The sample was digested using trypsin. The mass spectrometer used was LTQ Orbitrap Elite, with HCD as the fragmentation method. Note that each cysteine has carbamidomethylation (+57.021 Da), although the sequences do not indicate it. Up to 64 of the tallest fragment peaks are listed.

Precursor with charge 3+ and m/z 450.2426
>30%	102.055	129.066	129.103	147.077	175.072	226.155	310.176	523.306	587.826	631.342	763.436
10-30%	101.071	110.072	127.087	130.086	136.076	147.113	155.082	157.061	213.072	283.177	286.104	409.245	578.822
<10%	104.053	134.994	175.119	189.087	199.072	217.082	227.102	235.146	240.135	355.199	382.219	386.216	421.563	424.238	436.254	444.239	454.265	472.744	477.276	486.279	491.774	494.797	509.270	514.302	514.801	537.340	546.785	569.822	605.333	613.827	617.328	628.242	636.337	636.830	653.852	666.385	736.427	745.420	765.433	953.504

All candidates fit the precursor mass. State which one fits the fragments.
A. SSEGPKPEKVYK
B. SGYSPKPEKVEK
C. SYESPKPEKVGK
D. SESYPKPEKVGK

A: SSEGPKPEKVYK. The matched b and y ions number 12 for A, 2 for B, 2 for C and 4 for D.

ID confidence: 99%
Fragment matches: y1-H2O at 129.10 | y9^2 at 523.31 | a2 at 147.08 | immonium E at 102.06 | b2 at 175.07 | y6 at 763.44 | y10^2 at 587.83 | y2 at 310.18 | y11^2 at 631.34 | PK internal at 226.16 | y10-H2O^2 at 578.82 | y1 at 147.11 | b2-H2O at 157.06 | GP-CO internal at 127.09 | GP internal at 155.08 | GPK internal at 283.18 | y1-NH3 at 130.09 | b3-H2O at 286.10 | immonium Y at 136.08 | y3 at 409.25 | SE-CO internal at 189.09 | SE-H2O internal at 199.07 | KPE internal at 355.20 | PEKV internal at 454.27 | SE internal at 217.08 | y9-H2O^2 13C at 514.80 | PE internal at 227.10 | y6-H2O at 745.42 | PEKVY internal at 617.33 | y6^2 at 382.22 | precursor-H2O^3 at 444.24 | y9-H2O^2 at 514.30 | y4 at 537.34 | y8^2 at 494.80 | y5 at 666.39 | y8-NH3^2 at 486.28